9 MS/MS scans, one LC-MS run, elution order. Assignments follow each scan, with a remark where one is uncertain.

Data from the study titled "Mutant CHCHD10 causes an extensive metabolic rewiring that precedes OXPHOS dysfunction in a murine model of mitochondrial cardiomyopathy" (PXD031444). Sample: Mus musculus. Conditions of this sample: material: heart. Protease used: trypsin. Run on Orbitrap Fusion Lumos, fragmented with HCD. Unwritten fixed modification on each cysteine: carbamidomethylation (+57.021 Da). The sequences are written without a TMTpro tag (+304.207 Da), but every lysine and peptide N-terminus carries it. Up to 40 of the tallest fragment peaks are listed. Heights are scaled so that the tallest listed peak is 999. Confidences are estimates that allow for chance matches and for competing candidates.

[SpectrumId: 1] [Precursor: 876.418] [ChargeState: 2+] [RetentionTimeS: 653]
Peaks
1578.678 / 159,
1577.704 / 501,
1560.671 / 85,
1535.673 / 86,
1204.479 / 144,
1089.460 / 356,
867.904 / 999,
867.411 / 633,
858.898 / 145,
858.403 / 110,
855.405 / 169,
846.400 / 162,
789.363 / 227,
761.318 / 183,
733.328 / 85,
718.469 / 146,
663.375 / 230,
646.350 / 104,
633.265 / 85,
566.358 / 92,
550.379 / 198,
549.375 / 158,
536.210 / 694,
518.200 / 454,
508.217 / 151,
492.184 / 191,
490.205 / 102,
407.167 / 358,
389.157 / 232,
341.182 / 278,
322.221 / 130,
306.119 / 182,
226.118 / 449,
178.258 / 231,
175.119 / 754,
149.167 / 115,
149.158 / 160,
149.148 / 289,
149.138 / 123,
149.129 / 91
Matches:
- SRDYSGSQGGYDR (0.90)
Fragment annotation: 175.119 = y1, 1089.460 = y10, 1204.479 = y11, 663.375 = b3, 1577.704 = b12, 789.363 = b12^2, 646.350 = b3-NH3, 867.411 = precursor-H2O^2, 867.904 = precursor-NH3^2

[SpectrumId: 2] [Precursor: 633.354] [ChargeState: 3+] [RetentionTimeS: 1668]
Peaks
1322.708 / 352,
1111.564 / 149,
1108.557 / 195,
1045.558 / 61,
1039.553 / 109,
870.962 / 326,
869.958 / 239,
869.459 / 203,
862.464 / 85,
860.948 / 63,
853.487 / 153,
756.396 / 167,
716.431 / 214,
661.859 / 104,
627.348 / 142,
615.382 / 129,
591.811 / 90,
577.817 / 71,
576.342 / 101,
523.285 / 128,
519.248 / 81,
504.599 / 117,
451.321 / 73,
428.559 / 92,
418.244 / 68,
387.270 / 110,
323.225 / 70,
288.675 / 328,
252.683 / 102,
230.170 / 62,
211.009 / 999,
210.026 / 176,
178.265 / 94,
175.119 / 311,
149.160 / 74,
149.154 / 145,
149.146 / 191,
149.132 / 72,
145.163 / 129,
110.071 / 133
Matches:
- RDPSVGEHTVEVLR (0.99)
Fragment annotation: 175.119 = y1, 387.270 = y3, 615.382 = y5, 716.431 = y6, 853.487 = y7, 1039.553 = y9, 1322.708 = y12, 661.859 = y12^2, 576.342 = b2, 288.675 = b2^2, 1045.558 = b7, 523.285 = b7^2, 591.811 = b8^2, 756.396 = b11^2, 862.464 = b13^2, 418.244 = y7-H2O^2, 627.348 = precursor-H2O^3, 110.071 = immonium H

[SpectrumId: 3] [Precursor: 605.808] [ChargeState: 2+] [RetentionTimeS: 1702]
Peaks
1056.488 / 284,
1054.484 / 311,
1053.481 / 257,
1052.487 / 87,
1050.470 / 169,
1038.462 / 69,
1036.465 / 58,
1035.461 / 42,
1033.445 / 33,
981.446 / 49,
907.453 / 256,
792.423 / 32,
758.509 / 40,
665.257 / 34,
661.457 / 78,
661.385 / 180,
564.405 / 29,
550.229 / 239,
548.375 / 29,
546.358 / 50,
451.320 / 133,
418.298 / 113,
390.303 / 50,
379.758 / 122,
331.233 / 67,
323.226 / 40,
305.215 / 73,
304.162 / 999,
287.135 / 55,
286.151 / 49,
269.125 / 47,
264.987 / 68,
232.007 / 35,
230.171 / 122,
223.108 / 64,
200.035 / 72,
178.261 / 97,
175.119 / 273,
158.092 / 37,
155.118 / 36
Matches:
- LQDMDER (0.99)
Fragment annotation: 175.119 = y1, 304.162 = y2, 550.229 = y4, 665.257 = y5, 418.298 = b1, 546.358 = b2, 661.385 = b3, 792.423 = b4, 907.453 = b5, 158.092 = y1-NH3, 286.151 = y2-H2O, 287.135 = y2-NH3, 390.303 = a1, 305.215 = whole tag

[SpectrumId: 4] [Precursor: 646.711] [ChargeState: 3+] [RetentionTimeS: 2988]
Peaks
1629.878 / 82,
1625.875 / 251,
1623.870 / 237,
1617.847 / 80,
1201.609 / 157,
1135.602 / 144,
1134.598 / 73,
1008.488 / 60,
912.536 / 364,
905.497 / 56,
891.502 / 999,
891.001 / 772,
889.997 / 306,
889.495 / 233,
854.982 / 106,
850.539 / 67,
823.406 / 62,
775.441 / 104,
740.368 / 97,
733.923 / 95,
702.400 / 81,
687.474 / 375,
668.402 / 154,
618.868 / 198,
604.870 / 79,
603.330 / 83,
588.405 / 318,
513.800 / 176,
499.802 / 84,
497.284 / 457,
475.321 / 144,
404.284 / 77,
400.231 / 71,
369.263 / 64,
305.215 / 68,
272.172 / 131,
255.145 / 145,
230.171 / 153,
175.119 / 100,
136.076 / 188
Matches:
- KCEPIVMTVPR (0.99)
Fragment annotation: 175.119 = y1, 272.172 = y2, 603.330 = y5, 702.400 = y6, 912.536 = y8, 1201.609 = y10, 369.263 = b1^2, 513.800 = b3^2, 618.868 = b5^2, 668.402 = b6^2, 733.923 = b7^2, 255.145 = y2-NH3, 775.441 = b8-H2O^2, 305.215 = whole tag

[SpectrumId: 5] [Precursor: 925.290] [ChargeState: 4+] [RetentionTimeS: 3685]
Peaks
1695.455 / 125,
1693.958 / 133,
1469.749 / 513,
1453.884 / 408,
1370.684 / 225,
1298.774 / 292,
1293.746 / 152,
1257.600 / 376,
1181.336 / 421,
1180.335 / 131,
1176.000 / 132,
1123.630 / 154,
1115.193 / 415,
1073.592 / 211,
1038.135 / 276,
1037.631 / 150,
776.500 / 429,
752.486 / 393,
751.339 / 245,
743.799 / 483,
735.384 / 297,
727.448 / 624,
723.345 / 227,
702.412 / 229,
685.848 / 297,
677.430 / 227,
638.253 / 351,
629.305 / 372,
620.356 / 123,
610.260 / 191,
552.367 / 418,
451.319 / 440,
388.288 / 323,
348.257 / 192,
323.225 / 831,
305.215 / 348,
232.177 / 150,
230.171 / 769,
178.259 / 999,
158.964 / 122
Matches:
- AQDEGHLSDIVPFKVPGKDTVTK (0.90)
Fragment annotation: 451.319 = y1, 552.367 = y2, 752.486 = y4, 1453.884 = y8, 727.448 = y8^2, 1115.193 = y12^2, 743.799 = y12^3, 1257.600 = b9, 629.305 = b9^2, 1370.684 = b10, 685.848 = b10^2, 1469.749 = b11, 735.384 = b11^2, 1073.592 = b14^2, 348.257 = a1, 677.430 = int(PFK), 702.412 = int(PGKD), 776.500 = int(VPFK), 305.215 = whole tag

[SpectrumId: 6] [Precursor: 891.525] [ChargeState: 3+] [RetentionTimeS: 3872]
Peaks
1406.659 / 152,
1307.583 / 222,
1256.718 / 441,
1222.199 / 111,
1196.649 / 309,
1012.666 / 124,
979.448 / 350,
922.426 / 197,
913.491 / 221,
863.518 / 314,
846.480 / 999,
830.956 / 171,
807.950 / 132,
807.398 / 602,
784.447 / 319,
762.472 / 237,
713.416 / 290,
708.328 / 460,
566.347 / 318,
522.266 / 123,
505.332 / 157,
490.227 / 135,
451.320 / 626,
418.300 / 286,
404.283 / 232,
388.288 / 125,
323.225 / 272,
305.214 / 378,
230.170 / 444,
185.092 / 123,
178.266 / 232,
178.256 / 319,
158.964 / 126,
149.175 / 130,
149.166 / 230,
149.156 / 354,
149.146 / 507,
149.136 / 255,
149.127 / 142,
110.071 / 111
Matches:
- VIILSLDRSDEDKEK (0.90)
Fragment annotation: 451.320 = y1, 1012.666 = y3, 807.950 = y8^2, 404.283 = b1, 830.956 = b12^2, 913.491 = y10-NH3^2, 305.214 = whole tag

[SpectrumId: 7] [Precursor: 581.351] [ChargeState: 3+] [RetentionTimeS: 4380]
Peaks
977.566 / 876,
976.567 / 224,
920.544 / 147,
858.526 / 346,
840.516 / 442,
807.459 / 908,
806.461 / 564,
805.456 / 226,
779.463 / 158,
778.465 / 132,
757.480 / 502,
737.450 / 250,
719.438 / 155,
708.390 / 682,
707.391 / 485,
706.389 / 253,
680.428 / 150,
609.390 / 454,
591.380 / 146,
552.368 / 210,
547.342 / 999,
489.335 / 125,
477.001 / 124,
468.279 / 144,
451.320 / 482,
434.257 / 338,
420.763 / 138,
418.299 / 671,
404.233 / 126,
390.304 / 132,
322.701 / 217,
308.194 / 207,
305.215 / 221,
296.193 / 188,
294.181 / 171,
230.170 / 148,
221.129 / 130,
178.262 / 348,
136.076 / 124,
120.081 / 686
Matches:
- ELPLTFGAGTK (0.50)
- EIPLTFGAGTK (0.50)
Mass alone cannot separate the I and L versions.
Fragment annotation (first sequence): 451.320 = y1, 552.368 = y2, 609.390 = y3, 680.428 = y4, 737.450 = y5, 434.257 = b1, 547.342 = b2, 757.480 = b4, 858.526 = b5, 591.380 = y3-H2O, 296.193 = y3-H2O^2, 719.438 = y5-H2O, 840.516 = b5-H2O, 120.081 = immonium F, 305.215 = whole tag

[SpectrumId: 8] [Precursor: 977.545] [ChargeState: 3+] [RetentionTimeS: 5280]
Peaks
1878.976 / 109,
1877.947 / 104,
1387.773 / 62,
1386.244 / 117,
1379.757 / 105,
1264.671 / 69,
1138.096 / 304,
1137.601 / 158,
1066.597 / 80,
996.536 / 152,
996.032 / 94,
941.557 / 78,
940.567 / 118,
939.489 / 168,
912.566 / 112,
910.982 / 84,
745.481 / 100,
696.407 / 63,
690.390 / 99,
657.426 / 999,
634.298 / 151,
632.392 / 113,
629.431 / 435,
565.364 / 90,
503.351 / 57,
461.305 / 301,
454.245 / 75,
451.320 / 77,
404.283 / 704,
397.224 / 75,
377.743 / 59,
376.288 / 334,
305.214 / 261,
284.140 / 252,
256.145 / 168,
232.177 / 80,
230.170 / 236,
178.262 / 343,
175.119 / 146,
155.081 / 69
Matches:
- VGPVPWLGPQTDEAIKGLCER (0.99)
Fragment annotation: 175.119 = y1, 634.298 = y5, 1066.597 = y6, 1379.757 = y9, 690.390 = y9^2, 910.982 = y13^2, 939.489 = y14^2, 996.032 = y15^2, 1137.601 = y17^2, 404.283 = b1, 461.305 = b2, 657.426 = b4, 940.567 = b6, 376.288 = a1, 629.431 = a4, 912.566 = a6, 155.081 = int(GP), 256.145 = int(PW-CO), 284.140 = int(PW), 397.224 = int(PWL), 454.245 = int(PWLG), 305.214 = whole tag, 996.536 = y15^2+i, 1138.096 = y17^2+i
Likely interfering peptide: VVELPKTEEGLGFNIMGGK, charge 3, m/z 977.57; its peaks: 451.320 = y1, 503.351 = b2, 565.364 = y3, 632.392 = b3, 696.407 = y4, 745.481 = b4

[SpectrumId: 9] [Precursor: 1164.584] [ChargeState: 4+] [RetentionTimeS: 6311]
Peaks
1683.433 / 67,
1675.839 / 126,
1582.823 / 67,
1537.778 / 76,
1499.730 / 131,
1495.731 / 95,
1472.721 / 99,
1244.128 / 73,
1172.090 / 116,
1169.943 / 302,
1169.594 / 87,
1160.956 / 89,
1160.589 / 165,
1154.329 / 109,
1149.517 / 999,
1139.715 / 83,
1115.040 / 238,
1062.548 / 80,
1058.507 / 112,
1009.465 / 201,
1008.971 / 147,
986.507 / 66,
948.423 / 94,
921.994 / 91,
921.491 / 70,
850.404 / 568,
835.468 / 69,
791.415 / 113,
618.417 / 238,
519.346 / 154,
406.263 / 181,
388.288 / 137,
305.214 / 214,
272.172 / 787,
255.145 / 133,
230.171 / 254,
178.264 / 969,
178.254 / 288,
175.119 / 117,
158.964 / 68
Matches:
- TLVGCFLCTDRDCNVILGSAQEFLKPSDSFSAGEPR (0.90)
Fragment annotation: 175.119 = y1, 272.172 = y2, 850.404 = y8, 1149.517 = y11, 791.415 = y12^2, 921.491 = y14^2, 406.263 = b1, 519.346 = b2, 618.417 = b3, 835.468 = b5, 1008.971 = b14^2, 1058.507 = b15^2, 1115.040 = b16^2, 1537.778 = b24^2, 1169.594 = b25^3, 255.145 = y2-NH3, 1472.721 = b23-NH3^2, 305.214 = whole tag, 921.994 = y14^2+i, 1009.465 = b14^2+i